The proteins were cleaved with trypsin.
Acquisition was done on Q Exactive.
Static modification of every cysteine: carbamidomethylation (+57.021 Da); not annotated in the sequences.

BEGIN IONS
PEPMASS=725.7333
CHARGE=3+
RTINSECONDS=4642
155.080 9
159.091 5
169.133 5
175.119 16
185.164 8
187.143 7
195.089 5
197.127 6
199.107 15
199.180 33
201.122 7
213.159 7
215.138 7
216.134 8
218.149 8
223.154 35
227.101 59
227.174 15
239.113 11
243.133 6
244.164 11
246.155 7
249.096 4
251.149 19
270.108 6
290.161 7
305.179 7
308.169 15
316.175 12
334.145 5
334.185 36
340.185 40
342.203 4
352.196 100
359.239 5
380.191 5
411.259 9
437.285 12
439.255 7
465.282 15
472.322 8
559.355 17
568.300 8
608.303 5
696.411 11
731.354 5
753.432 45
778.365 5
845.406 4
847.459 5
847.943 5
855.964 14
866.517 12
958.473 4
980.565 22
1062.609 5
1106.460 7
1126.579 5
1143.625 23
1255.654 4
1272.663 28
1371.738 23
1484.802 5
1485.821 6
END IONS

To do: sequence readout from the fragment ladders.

A precursor at m/z 725.7333 with charge 3+ means a neutral mass of 2174.178 Da.

y series, read from the C-terminus, starting from water plus a proton (19.018):
y1 175.119: +156.101 = R
y2 246.155: +71.036 = A
y3 359.239: +113.084 = L/I
y4 472.322: +113.083 = L/I
y5 559.355: +87.033 = S
y6 696.411: +137.056 = H
y7 753.432: +57.021 = G
y8 866.517: +113.085 = L/I
y9 980.565: +114.048 = N
y10 1143.625: +163.060 = Y
y11 1272.663: +129.038 = E
y12 1371.738: +99.075 = V
Between the last y ion and the whole peptide (MH+): 803.45 = an unread stretch

b ions in order from the N-terminus, measured from a proton (1.007):
b2 215.138: +214.131 = possibly L/I + T (order not shown)
b3 352.196: +137.058 = H
b4 465.282: +113.086 = L/I

b 465.282 plus y 1371.738 differs from the neutral mass plus two protons by 339.17 = an unread stretch

Combined: [214.131]HL[339.17]VEYNLGHSLLAR. These steps give only the mass of each gap. Any L could be I.

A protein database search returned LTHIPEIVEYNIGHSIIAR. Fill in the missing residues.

The gap of 214.131 is LT, calculated 214.132.
The gap of 339.17 is PEI, calculated 339.179.
Calculated mass 2174.185 Da; observed 2174.178 Da.

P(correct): 0.99
Peak identities: 175.12: y_1, 185.16: internal-IV-CO, 187.14: a_2, 195.09: internal-GH, 197.13: b_2-H2O, 199.11: internal-PE-CO, 199.18: internal-II-CO, 201.12: internal-SI, 213.16: internal-IV, 215.14: b_2, 223.15: internal-HI-CO, 227.10: internal-PE, 227.17: internal-II, 239.11: internal-TH, 243.13: internal-EI, 246.16: y_2, 251.15: internal-HI, 308.17: internal-IGH, 334.19: b_3-H2O, 340.19: internal-IPE, 342.20: internal-EIV, 352.20: b_3, 359.24: y_3, 437.29: a_4, 439.26: internal-PEIV, 465.28: b_4, 472.32: y_4, 559.36: y_5, 568.30: internal-PEIVE, 696.41: y_6, 731.35: internal-PEIVEY, 753.43: y_7, 855.96: y_15^2+, 866.52: y_8, 980.57: y_9, 1143.63: y_10, 1255.65: y_11-NH3, 1272.66: y_11, 1371.74: y_12, 1484.80: y_13